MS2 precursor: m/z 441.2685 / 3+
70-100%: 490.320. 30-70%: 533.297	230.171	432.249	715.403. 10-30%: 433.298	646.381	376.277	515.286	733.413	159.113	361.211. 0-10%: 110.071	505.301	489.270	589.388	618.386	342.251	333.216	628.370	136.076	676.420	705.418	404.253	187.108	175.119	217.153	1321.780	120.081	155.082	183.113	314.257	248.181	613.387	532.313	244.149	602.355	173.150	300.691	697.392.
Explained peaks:
| m/z | ion |
|---|---|
| 376.277 | y1 +K[+229.1629] |
| 433.298 | y2 +G |
| 217.153 | y2(2+) |
| 490.320 | y3 +G |
| 589.388 | y4 +V |
| 676.420 | y5 +S |
| 361.211 | b1 +[+229.1629]-M |
| 432.249 | b2 +A |
| 533.297 | b3 +T |
| 646.381 | b4 +L |
| 733.413 | b5 +S |
| 515.286 | b3-H2O |
| 628.370 | b4-H2O |
| 715.403 | b5-H2O |
| 333.216 | a1 |
| 404.253 | a2 |
| 505.301 | a3 |
| 618.386 | a4 |
| 705.418 | a5 |
| 159.113 | SV-CO internal |
| 187.108 | SV internal |
| 230.171 | tag ion |
Candidate peptides:
1. [+229.1629]-MATLSVGGK[+229.1629] (high)
Formula: C52[13C]8H106N12[15N]2O16S; Calculated monoisotopic mass: 1320.7841 Da; Mass error: -0.3 ppm; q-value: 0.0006; Observed mass: 1320.784 Da; Stretches of unproven order: none

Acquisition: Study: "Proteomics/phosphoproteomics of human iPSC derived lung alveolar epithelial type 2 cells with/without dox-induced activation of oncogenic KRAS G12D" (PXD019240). Taxon: Homo sapiens. Experimental condition: strain: iPSC line with NKX2-1 GFP and SFTPC tdTomato reporters; material: iPSC-derived alveolar epithelial type 2 cells; genotype: doxycycline-inducible KRAS G12D in AAVS1; extract: whole proteome; tmt mix: doxycycline vs vehicle. Digestion protease: trypsin. Measured on Q Exactive HF-X. Fragment m/z values are singly charged equivalents where a charge could be assigned, and as recorded otherwise.